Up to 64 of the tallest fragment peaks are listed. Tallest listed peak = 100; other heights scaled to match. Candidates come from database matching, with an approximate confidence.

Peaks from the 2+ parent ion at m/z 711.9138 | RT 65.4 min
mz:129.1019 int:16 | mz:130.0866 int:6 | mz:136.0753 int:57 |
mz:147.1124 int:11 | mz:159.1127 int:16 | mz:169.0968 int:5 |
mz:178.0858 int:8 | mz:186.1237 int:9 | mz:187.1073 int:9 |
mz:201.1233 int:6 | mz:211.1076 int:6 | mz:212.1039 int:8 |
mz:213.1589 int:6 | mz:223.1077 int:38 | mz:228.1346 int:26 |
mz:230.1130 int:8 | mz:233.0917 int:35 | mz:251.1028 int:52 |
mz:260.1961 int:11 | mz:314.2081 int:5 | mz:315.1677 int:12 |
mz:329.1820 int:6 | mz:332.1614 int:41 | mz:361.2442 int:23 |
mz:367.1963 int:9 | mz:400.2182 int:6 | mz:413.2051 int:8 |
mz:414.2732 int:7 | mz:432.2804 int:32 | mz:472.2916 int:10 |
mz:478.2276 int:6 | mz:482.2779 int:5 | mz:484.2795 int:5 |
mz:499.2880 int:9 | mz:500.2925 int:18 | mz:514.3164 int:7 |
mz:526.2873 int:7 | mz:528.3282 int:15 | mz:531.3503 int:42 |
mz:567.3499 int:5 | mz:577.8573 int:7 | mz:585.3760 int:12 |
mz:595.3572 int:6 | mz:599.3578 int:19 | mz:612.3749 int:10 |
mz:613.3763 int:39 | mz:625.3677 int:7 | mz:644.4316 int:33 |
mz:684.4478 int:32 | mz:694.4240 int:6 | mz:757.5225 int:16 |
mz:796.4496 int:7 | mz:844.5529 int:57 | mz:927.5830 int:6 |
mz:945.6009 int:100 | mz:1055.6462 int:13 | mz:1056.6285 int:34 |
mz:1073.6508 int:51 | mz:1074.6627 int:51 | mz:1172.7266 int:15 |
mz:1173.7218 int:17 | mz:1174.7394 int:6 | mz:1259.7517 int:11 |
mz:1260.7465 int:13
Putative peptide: YSVQTSLIVATLK
Probability correct: 99%
Mass error: +0.0 ppm | Cleavages seen: 12 of 12 | Source protein: Ryanodine receptor 1 (Ryr1, E9PZQ0) | Protein's organism: Mus musculus | Measured neutral mass: 1421.813 Da
Fragment ions:
129.1019  y(1)-H2O
130.0866  y(1)-NH3
136.0753  Imm-Y
147.1124  y(1)
159.1127  internal SV-CO
169.0968  internal SV-H2O
187.1073  internal SV
201.1233  internal SL
212.1039  internal QT-H2O
213.1589  internal IV
223.1077  a(2)
228.1346  internal VQ
230.1130  internal QT
233.0917  b(2)-H2O
251.1028  b(2)
260.1961  y(2)
314.2081  y(6)-NH3++
315.1677  internal SVQ
329.1820  internal VQT
332.1614  b(3)-H2O
361.2442  y(3)
414.2732  y(4)-H2O
432.2804  y(4)
478.2276  b(4)
514.3164  y(5)-NH3
528.3282  y(10)-H2O++
531.3503  y(5)
577.8573  y(11)-H2O++
644.4316  y(6)
757.5225  y(7)
844.5529  y(8)
927.5830  y(9)-H2O
945.6009  y(9)
1055.6462  y(10)-H2O
1056.6285  y(10)-NH3
1073.6508  y(10)
1074.6627  y(10) M+1
1172.7266  y(11)
1173.7218  y(11) M+1
1259.7517  y(12)
1260.7465  y(12) M+1

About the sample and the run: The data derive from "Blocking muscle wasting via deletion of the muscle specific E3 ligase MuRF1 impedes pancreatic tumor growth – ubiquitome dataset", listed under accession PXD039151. Species: Mus musculus. The sample: material: tibialis anterior muscle (pooled); extract: diGly (K-ε-GG) ubiquitin remnant peptide enrichment. Digestion: trypsin. For these measurements the instrument was Orbitrap Fusion Lumos and fragmentation was done by HCD.